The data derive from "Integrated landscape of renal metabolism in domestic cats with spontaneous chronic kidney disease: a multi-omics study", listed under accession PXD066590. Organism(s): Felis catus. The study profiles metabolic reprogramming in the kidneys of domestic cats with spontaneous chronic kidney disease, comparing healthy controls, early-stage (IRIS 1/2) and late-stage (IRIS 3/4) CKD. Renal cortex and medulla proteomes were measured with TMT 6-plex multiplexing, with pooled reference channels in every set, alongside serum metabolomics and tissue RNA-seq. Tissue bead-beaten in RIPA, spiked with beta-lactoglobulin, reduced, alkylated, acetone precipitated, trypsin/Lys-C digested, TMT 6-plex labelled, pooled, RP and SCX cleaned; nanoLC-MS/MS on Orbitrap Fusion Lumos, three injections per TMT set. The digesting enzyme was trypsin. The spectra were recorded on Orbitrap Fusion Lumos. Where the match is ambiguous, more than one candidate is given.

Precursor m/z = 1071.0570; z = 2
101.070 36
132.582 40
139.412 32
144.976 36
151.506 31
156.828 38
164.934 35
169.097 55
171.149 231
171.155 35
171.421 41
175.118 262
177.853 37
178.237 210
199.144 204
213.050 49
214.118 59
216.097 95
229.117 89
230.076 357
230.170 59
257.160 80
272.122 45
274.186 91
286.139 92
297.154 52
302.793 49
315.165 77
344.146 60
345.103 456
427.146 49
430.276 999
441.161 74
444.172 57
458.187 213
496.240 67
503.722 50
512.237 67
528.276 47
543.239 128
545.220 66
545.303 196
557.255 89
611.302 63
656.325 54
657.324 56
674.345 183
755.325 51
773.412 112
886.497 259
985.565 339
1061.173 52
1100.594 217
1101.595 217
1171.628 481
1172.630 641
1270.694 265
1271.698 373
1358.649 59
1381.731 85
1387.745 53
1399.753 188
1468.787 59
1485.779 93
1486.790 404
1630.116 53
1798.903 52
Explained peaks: 175.118 y1, 274.186 y2, 430.276 y4, 545.303 y5, 674.345 y6, 773.412 y7, 886.497 y8, 985.565 y9, 1100.594 y10, 1171.628 y11, 1270.694 y12, 1485.779 y14, 199.144 b2, 543.239 b5, 656.325 b6, 257.160 y2-NH3, 528.276 y5-NH3, 657.324 y6-NH3, 1381.731 y13-NH3, 171.149 a2, 214.118 internal VN, 216.097 internal SQ, 229.117 internal DL, 230.076 internal ND, 272.122 internal DGV, 286.139 internal VAD, 297.154 internal SQV-H2O, 315.165 internal SQV, 344.146 internal DDL, 345.103 internal NDD, 444.172 internal VNDD, 458.187 internal NDDL, 101.070 imm(Q), 1101.595 y10 13C, 1172.630 y11 13C, 1271.698 y12 13C
Possible peptides:
- VVNDDLSQVADVLVEDGVVR (confident)
Modifications: none; Elemental formula: C91H153N25O34; Calculated mass: 2140.1012 Da; Mass error: -0.8 ppm; Matched intensity: 76%; Cleavages seen: 14 of 19; Protein: Amidohydrolase-related domain-containing protein (DPYS, A0ABI7YJM2); Taxon: Felis catus; Order taken from the database: N3-D5, S7-Q8, G17-V18